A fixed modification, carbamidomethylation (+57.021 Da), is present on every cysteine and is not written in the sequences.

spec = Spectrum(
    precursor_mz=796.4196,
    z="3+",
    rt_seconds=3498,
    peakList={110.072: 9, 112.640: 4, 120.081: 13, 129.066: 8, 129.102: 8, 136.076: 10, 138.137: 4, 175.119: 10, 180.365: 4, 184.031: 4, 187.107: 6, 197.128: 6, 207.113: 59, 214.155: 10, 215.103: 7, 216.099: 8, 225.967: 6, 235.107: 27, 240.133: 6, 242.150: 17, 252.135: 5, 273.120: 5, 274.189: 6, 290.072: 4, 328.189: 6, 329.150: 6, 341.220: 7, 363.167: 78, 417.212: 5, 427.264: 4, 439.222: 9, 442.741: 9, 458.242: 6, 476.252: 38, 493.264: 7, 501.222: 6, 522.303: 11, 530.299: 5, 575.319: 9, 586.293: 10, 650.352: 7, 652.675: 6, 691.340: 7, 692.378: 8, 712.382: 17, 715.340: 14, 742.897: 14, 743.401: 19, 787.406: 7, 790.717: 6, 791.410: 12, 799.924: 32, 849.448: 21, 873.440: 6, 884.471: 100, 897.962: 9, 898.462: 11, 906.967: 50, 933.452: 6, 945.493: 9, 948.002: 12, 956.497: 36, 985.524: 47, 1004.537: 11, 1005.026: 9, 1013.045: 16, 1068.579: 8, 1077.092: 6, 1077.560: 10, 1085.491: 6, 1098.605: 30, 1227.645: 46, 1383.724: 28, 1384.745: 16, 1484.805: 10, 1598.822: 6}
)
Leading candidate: SFQLVDVNTGVELTPHQTFVR, very strong, 99%
Mods: none; Calculated mass: 2386.2281 Da; Precursor mass error: +3.7 ppm; Intensity explained: 78%; Bond coverage: 17 of 20; Measured neutral mass: 2386.237 Da; Peptide ends: one end was not made by the enzyme; Residues whose order the peaks leave open: S1-F2, G10-V11, T18-F19
Identified fragments: 884.471 -> y7; 363.167 -> b3; 207.113 -> a2; 906.967 -> y16 2+; 985.524 -> y8; 1227.645 -> y10; 476.252 -> b4; 956.497 -> y17 2+; 799.924 -> y14 2+; 1098.605 -> y9; 1383.724 -> y12; 235.107 -> b2; 849.448 -> y15 2+; 743.401 -> y13 2+ isotope; 242.150 -> internal QL; 1013.045 -> y18 2+; 742.897 -> y13 2+; 120.081 -> immonium F; 791.410 -> y14-NH3 2+; 948.002 -> y17-NH3 2+; 1004.537 -> y18-NH3 2+; 522.303 -> y4; 898.462 -> y16-NH3 2+; 175.119 -> y1; 214.155 -> internal QL-CO; 1484.805 -> y13; 442.741 -> y7 2+; 575.319 -> b5; 897.962 -> y16-H2O 2+; 110.072 -> immonium H; 692.378 -> y12 2+; 216.099 -> internal NT; 787.406 -> y6; 341.220 -> internal QLV; 493.264 -> y8 2+; 215.103 -> internal VD; 650.352 -> y5; 1598.822 -> y14; 274.189 -> y2; 458.242 -> b4-H2O; 328.189 -> internal LVD; 187.107 -> internal VD-CO; 273.120 -> internal NTG

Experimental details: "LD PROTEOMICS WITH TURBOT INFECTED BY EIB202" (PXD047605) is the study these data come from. Sampled organism(s): Scophthalmus maximus. Experimental condition: material: liver lipid droplets; time: 48 hours post-injection; treatment: PBS injection (control). Proteolysis was carried out with trypsin. Instrument: Q Exactive HF, HCD.